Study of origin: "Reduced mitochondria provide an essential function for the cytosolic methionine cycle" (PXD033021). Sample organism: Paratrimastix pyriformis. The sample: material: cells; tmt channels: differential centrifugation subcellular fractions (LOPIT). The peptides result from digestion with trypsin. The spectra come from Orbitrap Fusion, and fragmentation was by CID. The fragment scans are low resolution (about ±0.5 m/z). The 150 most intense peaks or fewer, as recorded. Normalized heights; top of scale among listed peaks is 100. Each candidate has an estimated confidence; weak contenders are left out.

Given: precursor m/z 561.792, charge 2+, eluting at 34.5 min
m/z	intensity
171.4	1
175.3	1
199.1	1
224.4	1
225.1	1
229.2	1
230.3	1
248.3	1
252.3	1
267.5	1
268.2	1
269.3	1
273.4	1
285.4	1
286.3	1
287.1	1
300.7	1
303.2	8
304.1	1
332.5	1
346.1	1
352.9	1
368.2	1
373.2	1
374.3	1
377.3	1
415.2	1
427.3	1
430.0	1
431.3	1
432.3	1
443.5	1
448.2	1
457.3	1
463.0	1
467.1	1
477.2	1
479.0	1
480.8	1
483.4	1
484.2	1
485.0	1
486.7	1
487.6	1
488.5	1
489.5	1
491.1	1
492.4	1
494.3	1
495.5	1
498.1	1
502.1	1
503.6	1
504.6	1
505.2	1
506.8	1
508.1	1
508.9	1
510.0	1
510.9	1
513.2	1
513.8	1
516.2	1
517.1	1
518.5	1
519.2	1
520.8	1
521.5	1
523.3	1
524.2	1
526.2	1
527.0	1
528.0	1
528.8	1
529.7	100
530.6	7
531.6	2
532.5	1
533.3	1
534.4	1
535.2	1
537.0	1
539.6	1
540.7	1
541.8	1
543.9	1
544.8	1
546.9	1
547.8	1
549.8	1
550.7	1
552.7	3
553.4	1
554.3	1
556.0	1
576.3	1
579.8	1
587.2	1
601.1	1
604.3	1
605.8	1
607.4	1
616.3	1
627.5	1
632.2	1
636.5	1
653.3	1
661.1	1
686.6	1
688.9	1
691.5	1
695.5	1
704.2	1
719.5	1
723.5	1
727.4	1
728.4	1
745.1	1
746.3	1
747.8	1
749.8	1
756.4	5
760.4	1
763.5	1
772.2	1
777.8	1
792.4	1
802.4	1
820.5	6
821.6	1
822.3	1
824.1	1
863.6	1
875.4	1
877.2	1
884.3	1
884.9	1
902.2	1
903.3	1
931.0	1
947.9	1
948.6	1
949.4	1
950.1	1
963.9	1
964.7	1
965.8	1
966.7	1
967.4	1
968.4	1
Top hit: [TMT6plex]-M[Oxidation]NISEQR
Probability: 60%
Observed mass: 1121.569 Da
Fragment ions:
303.2  y2 +QR
820.5  b5
552.7  p-18^2+
821.6  b5 isotope